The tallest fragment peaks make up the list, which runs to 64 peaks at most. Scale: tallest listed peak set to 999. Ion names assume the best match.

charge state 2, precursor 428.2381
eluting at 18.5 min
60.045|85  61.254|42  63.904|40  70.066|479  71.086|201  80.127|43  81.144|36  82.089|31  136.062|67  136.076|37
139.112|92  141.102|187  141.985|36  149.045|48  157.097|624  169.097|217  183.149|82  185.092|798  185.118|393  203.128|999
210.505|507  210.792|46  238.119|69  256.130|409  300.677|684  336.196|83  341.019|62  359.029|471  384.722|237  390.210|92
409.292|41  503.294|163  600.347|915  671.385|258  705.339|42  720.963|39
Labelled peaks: y3 = 390.210 | y4 = 503.294 | y5 = 600.347 | y5²⁺ = 300.677 | y6 = 671.385 | y6²⁺ = 336.196 | y7²⁺ = 384.722 | b2 = 185.092 | b3 = 256.130 | b3-H2O = 238.119 | a1 = 60.045 | a2 = 157.097 | int PA-CO = 141.102 | int PA = 169.097 | imm. P = 70.066
Interpretation: SPAPIQSR - high
PTMs: none | Chemical formula: C36H62N12O12 | Theoretical neutral mass: 854.4610 Da | Explained intensity: 61% | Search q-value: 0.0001 | Protein's organism: Synechocystis sp. | Precursor neutral mass: 854.462 Da | Residues whose order the peaks leave open: Q6-R8

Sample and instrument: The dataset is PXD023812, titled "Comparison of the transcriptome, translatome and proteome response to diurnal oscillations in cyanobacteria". Source organism: Synechocystis sp. PCC 6803 substr. GT-I. Recorded for this sample: strain: PCC 6803 substrain GT-I; material: cells; medium: BG-11; setting: turbidostat photobioreactor, artificial day-night light regime, 7% CO2. The digestion used trypsin. Note that the data were acquired on Q Exactive HF with HCD fragmentation.